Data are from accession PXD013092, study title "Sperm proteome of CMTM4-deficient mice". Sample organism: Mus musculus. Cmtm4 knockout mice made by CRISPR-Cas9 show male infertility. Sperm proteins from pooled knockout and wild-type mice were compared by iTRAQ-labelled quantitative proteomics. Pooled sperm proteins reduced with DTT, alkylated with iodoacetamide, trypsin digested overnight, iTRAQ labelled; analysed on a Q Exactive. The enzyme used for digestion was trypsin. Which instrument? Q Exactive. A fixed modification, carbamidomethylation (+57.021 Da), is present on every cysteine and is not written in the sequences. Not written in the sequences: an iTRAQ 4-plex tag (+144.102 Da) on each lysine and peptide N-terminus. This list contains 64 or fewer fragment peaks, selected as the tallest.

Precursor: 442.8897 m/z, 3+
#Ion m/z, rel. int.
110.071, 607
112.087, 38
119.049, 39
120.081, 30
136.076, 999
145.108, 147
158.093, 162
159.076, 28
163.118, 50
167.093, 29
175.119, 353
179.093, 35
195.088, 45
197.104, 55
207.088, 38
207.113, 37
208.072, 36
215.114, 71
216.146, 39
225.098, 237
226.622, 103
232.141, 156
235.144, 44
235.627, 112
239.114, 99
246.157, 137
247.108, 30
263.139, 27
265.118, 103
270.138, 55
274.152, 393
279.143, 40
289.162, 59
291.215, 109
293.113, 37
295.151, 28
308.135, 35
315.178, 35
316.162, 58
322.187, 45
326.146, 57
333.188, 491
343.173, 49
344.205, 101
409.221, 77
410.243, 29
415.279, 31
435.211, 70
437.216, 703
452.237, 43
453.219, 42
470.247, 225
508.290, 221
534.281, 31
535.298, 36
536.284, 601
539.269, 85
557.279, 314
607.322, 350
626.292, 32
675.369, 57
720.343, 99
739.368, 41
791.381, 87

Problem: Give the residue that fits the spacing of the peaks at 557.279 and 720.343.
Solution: The gap comes to 163.064. The residue that fits is tyrosine (Y), residue mass 163.063.

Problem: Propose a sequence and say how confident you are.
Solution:
- EYVAYSHTGR, probability 99%

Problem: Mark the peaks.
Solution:
mz,ion
110.071,immonium H
112.087,immonium R-NH3
136.076,immonium Y
145.108,intact tag
158.093,y1-NH3+
159.076,internal TG
175.119,y1+
197.104,internal SH-CO
207.088,internal SH-H2O
215.114,y2-NH3+
225.098,internal SH
226.622,y4-H2O++
232.141,y2+
235.144,internal YV-CO
235.627,y4++
239.114,internal HT
246.157,a1+
263.139,internal YV
270.138,y5-H2O++
274.152,b1+
279.143,y5++
308.135,internal SHT-H2O
315.178,y3-H2O+
316.162,y3-NH3+
326.146,internal SHT
333.188,y3+
409.221,a2+
437.216,b2+
452.237,y4-H2O+
453.219,y4-NH3+
470.247,y4+
508.290,a3+
536.284,b3+
539.269,y5-H2O+
557.279,y5+
607.322,b4+
720.343,y6+
791.381,y7+

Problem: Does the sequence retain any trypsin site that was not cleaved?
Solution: None were missed.

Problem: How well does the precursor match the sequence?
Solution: The error is -1.0 ppm relative to the theoretical m/z of 442.8901.